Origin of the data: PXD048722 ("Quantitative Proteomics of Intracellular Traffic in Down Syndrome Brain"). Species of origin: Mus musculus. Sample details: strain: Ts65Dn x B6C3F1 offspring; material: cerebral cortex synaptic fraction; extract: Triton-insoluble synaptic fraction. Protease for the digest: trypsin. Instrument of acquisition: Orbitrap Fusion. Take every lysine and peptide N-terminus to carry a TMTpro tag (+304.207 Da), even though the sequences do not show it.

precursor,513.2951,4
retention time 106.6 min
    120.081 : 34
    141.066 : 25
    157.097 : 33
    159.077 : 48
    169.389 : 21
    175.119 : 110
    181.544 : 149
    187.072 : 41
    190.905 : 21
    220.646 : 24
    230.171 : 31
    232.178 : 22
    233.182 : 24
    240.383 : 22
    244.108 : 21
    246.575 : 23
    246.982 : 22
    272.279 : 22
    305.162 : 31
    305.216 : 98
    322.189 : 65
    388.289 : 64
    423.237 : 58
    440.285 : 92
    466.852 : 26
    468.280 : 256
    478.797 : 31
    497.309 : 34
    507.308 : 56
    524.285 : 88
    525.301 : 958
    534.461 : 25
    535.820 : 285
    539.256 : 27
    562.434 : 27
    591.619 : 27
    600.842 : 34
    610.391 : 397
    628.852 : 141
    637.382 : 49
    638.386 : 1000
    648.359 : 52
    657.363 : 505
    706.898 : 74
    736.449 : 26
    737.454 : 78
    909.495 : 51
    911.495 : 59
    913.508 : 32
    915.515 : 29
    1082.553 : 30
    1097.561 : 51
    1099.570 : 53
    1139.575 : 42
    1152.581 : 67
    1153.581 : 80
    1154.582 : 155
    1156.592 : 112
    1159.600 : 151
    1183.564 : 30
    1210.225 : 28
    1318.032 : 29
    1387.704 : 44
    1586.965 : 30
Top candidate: YGLVGGEGGKTTFR
Match confidence: 99%
Modified residues: only the fixed ones | Mass error: +0.4 ppm | Intensity explained: 72% | Observed mass: 2049.151 Da
Assignments:
- y1, 175.119
- y2, 322.189
- y3, 423.237
- y4, 524.285
- y5 2+, 478.797
- y6 2+, 507.308
- y7 2+, 535.820
- y9 2+, 628.852
- y10 2+, 657.363
- y11 2+, 706.898
- b1, 468.280
- b2, 525.301
- b3, 638.386
- b4, 737.454
- y2-NH3, 305.162
- y10-H2O 2+, 648.359
- a1, 440.285
- a2, 497.309
- a3, 610.391
- int(VG), 157.097
- int(GE-CO), 159.077
- int(GE), 187.072
- F immonium, 120.081
- tag ion, 305.216